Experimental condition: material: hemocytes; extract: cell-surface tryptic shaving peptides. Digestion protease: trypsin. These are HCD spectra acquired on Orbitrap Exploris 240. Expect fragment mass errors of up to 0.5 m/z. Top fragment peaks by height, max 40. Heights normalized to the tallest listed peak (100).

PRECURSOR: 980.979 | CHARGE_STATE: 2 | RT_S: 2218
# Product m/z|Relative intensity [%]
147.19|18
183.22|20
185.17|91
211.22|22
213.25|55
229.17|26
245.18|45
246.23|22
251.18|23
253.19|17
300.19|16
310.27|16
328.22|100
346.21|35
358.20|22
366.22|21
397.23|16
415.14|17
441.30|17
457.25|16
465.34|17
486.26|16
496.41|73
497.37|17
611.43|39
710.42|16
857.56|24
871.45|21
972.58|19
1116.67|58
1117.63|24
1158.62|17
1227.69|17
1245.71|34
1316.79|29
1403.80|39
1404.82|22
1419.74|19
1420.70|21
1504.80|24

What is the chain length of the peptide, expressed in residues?
Peptide length = 18 residues.

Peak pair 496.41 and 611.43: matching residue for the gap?
The two peaks differ by 115.02; this matches aspartate (D), residue mass 115.03.

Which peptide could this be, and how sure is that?
VLDETSAEGSDFVDHLVK
Conf.: 99%
Next best: n/a

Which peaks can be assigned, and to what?
147.19 = y1; 185.17 = a2; 213.25 = b2; 229.17 = y2-NH3; 246.23 = y2; 300.19 = a3; 310.27 = b3-H2O; 328.22 = b3; 457.25 = b4; 496.41 = y4; 497.37 = y4+i; 611.43 = y5; 710.42 = y6; 857.56 = y7; 972.58 = y8; 1116.67 = y10; 1117.63 = y10+i; 1227.69 = y11-H2O; 1245.71 = y11; 1316.79 = y12; 1403.80 = y13; 1404.82 = y13+i; 1504.80 = y14

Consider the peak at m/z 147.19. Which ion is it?
Peak at m/z 147.19, assigned y1: the last residue (K), charge 1+.

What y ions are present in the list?
y1, y2, y4, y5, y6, y7, y8, y10, y11, y12, y13 and y14.